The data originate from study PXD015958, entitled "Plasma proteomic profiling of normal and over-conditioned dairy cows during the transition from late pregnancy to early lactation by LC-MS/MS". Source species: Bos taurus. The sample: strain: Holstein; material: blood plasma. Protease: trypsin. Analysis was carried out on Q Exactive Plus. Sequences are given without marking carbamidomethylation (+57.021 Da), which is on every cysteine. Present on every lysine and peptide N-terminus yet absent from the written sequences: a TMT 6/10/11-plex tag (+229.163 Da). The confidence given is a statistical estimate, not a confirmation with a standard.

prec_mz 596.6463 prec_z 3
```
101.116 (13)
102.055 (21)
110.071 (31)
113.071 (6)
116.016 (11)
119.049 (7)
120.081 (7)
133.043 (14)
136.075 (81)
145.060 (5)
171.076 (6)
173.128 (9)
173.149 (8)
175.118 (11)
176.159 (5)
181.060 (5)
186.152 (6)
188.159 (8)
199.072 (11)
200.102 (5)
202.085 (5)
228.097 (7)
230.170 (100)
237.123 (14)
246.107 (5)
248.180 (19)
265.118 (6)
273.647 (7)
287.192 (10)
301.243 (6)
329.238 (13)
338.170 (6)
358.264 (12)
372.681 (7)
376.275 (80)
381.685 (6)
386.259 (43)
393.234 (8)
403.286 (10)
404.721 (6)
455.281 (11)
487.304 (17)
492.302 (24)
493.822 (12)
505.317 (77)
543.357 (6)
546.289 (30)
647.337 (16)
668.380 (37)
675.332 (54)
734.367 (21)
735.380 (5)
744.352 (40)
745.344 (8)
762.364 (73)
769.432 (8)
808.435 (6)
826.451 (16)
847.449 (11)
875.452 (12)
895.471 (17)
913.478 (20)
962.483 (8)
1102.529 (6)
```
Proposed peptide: GVCESISGTYEK, 99%
PTMs: only the fixed ones
Chemical formula: C71[13C]8H128N16[15N]2O26S
Error: -0.3 ppm
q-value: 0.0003
Annotated peaks: y1 = 376.275, y2 = 505.317, y3 = 668.380, y4 = 769.432, y5 = 826.451, y6 = 913.478, b1 = 287.192, b2 = 386.259, b3 = 546.289, b4 = 675.332, b5 = 762.364, b6 = 875.452, b7 = 962.483, y2-H2O = 487.304, y5-H2O = 808.435, y5-H2O 2+ = 404.721, y6-H2O = 895.471, b5-H2O = 744.352, b9-H2O = 1102.529, a2 = 358.264, a4 = 647.337, a5 = 734.367, a6 = 847.449, int SG = 145.060, int SGT-H2O = 228.097, int TY-CO = 237.123, int SGT = 246.107, int TY = 265.118, E immonium = 102.055, C(cam) immonium = 133.043, Y immonium = 136.075, intact tag = 230.170